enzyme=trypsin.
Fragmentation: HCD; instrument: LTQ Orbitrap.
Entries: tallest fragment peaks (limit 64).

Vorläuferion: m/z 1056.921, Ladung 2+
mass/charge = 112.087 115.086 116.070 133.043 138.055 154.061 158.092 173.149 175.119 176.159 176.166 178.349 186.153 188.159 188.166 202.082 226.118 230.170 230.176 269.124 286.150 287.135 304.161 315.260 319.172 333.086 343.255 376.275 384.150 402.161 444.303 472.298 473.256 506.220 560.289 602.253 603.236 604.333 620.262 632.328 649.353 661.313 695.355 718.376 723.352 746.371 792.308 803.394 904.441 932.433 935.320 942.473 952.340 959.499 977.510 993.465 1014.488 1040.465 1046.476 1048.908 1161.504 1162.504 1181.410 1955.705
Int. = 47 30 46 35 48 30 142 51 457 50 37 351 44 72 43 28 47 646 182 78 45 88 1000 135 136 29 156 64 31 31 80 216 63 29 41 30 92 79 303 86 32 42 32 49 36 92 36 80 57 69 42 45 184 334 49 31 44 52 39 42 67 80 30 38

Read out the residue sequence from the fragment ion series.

The precursor at m/z 1056.921, charge 2+, has a neutral mass of 2111.827 Da.

y ions in order from the C-terminus, measured from water plus a proton (19.018):
y1 175.119: +156.101 = R
y2 304.161: +129.042 = E
y4 506.220: +202.059 = a gap (could be A + M, or D + S, in either order)
y5 620.262: +114.042 = N
y7 792.308: +172.046 = a gap (could be D + G, in either order)
y8 952.340: +160.032 = C(+57.02)
y10 1181.410: +229.070 = a gap (could be D + N, in either order)
From the last y ion up to MH+: 931.42 = an unresolved gap

b series, N-terminal end first, starting from the mass of a proton (1.007):
b1 343.255: +342.248 = L/I with the terminal +229.16
b2 472.298: +129.043 = E
b3 632.328: +160.030 = C(+57.02)
b4 746.371: +114.043 = N
b5 803.394: +57.023 = G
b6 932.433: +129.039 = E
b7 1046.476: +114.043 = N
b8 1161.504: +115.028 = D

That gives (+229.16)-LEC(+57.02)NGENDC(+57.02)<172.046>N<202.059>ER; these steps do not settle the rest. L = Leu or Ile.

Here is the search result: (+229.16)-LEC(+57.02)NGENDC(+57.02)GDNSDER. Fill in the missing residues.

- GD: calculated 172.048, observed 172.046
- SD: calculated 202.059, observed 202.059
The whole peptide comes to 2111.832 Da, against 2111.827 measured.

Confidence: 99%
Peak assignments:
immonium R-NH3: 112.087
immonium C(cam): 133.043
y1-NH3: 158.092
y1: 175.119
NS internal: 202.082
tag ion: 230.170
y2-H2O: 286.150
y2-NH3: 287.135
y2: 304.161
a1: 315.260
DC(+57.02)G internal: 333.086
b1: 343.255
y3-NH3: 402.161
a2: 444.303
b2: 472.298
y4: 506.220
y5-H2O: 602.253
y5-NH3: 603.236
a3: 604.333
y5: 620.262
b3: 632.328
a4: 718.376
b4: 746.371
y7: 792.308
b5: 803.394
a6: 904.441
b6: 932.433
y8-NH3: 935.320
y8: 952.340
b7: 1046.476
b8: 1161.504
b8 13C: 1162.504
y10: 1181.410